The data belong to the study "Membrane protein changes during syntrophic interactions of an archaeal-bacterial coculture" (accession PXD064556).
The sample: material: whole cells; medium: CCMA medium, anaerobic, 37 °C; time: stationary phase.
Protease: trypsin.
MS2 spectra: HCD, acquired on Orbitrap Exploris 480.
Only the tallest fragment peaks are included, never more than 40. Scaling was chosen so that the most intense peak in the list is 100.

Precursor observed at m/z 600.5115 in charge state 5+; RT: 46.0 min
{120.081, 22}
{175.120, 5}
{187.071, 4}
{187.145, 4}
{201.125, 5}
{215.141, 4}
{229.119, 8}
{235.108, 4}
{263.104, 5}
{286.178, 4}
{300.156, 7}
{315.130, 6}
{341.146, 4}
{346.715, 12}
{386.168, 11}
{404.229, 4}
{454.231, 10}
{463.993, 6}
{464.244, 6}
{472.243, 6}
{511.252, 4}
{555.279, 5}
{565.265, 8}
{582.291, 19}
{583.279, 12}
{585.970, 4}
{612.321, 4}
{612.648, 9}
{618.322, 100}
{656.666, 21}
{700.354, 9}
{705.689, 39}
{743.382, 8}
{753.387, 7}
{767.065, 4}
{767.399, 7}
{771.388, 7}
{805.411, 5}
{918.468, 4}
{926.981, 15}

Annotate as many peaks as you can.
175.120 = y1 +R | 346.715 = y5++ | 404.229 = y6++ +D | 585.970 = y13+++ | 926.981 = y14++ +P | 618.322 = y14+++ | 656.666 = y15+++ +D | 705.689 = y16+++ +F | 743.382 = y17+++ +L | 767.065 = y18+++ +A | 805.411 = y19+++ +D | 229.119 = b2 +ID | 300.156 = b3 +A | 472.243 = b5 +AT | 700.354 = b7 +LD | 771.388 = b8 +A | 454.231 = b5-H2O | 753.387 = b8-H2O | 201.125 = a2 | 187.071 = internal-DA | 187.145 = internal-TL-CO | 215.141 = internal-TL | 235.108 = internal-FD-CO | 263.104 = internal-FD | 286.178 = internal-ATL | 120.081 = immonium F | 767.399 = y18+++ isotope

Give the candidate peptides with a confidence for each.
IDAATLDALFDPSYYLRHEDTIFRR (99%)

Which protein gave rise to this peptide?
Adenylosuccinate lyase (purB, Q727B3, Nitratidesulfovibrio vulgaris), residues 403 to 427.

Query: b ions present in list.
b2, b3, b5, b7 and b8.